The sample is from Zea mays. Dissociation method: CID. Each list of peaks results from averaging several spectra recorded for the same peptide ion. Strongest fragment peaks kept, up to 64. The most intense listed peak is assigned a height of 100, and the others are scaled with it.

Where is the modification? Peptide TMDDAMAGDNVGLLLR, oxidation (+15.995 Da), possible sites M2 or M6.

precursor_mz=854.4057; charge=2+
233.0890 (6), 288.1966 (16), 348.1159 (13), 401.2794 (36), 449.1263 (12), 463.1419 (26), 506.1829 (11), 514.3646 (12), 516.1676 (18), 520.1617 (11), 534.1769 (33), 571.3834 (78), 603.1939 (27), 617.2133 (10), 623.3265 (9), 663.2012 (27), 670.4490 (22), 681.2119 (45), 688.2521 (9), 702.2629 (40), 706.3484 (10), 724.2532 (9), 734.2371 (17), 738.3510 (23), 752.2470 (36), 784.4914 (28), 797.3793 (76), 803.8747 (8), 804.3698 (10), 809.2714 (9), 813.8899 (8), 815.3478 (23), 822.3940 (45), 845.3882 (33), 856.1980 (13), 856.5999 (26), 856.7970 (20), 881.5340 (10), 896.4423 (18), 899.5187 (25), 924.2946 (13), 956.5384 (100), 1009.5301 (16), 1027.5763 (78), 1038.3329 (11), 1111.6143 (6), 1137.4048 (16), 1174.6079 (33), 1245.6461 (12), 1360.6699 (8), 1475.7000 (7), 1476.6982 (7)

The assignment to M6 agrees with b4 at 463.1419, b5 at 534.1769 and y11 at 1174.6079, while the assignment to M2 does not. The residue carrying it is M6: TMDDAM(ox)AGDNVGLLLR.

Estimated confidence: 99%
Fragment assignments: 233.0890 (b2) | 288.1966 (y2) | 348.1159 (b3) | 401.2794 (y3) | 449.1263 (DDAM(ox) internal) | 463.1419 (b4) | 506.1829 (a5) | 514.3646 (y4) | 516.1676 (b5-H2O) | 534.1769 (b5) | 571.3834 (y5) | 617.2133 (b6-CH4SO) | 623.3265 (y12++) | 663.2012 (b6-H2O) | 670.4490 (y6) | 681.2119 (b6) | 688.2521 (b7-CH4SO) | 706.3484 (y14-CH4SO++) | 724.2532 (a7) | 734.2371 (b7-H2O) | 738.3510 (y14++) | 752.2470 (b7) | 784.4914 (y7) | 803.8747 (y15++) | 804.3698 (y15++ isotope) | 809.2714 (b8) | 822.3940 (prec-CH4SO++) | 845.3882 (prec-H2O++) | 899.5187 (y8) | 924.2946 (b9) | 956.5384 (y9) | 1027.5763 (y10) | 1038.3329 (b10) | 1137.4048 (b11) | 1174.6079 (y11) | 1245.6461 (y12) | 1360.6699 (y13) | 1475.7000 (y14) | 1476.6982 (y14 isotope)